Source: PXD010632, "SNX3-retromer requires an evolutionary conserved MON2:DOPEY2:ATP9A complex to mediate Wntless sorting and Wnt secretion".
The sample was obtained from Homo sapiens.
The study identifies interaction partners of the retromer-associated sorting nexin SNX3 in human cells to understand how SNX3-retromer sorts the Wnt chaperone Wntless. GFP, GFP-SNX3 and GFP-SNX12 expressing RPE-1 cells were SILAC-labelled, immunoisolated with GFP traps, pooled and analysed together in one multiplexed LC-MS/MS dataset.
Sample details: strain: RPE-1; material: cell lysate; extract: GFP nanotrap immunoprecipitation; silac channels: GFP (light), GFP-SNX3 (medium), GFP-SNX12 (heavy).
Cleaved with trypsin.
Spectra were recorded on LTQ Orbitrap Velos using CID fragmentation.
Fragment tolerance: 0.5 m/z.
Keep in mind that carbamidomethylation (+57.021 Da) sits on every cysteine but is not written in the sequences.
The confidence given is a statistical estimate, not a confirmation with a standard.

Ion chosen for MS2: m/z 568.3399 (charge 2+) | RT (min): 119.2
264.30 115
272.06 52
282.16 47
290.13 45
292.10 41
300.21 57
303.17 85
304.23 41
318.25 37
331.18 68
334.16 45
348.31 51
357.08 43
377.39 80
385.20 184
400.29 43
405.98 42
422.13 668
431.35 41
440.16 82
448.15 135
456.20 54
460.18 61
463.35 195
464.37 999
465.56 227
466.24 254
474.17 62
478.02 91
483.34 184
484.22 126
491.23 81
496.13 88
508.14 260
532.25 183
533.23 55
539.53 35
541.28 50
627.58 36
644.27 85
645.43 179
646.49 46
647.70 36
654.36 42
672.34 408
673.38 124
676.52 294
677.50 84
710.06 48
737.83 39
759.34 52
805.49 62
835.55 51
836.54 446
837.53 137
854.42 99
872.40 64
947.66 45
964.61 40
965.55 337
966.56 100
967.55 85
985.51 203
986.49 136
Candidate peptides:
  GLECLVSILK[Label:2H(4)] (confidence 99%)
PTMs: a SILAC label on K10
Theoretical neutral mass: 1134.6620 Da
Mass error: +2.8 ppm
Intensity explained: 52%
Bond coverage: 7 of 9
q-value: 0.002
Observed mass: 1134.665 Da
Order not fixed by the main ion series: G1-L2, L5-V6
Annotated peaks:
ion	m/z
y2	264.30
y3	377.39
y4	464.37
y6	676.52
y7	836.54
y8	965.55
y8^2	483.34
b3	300.21
b4	460.18
b6	672.34
b7	759.34
b8	872.40
b9	985.51
y8-18	947.66
b3-18	282.16
b6-18	654.36
b8-18	854.42
y4 iso1	465.56
b6 iso1	673.38
y6 iso1	677.50
y7 iso1	837.53
y8 iso1	966.56
b9 iso1	986.49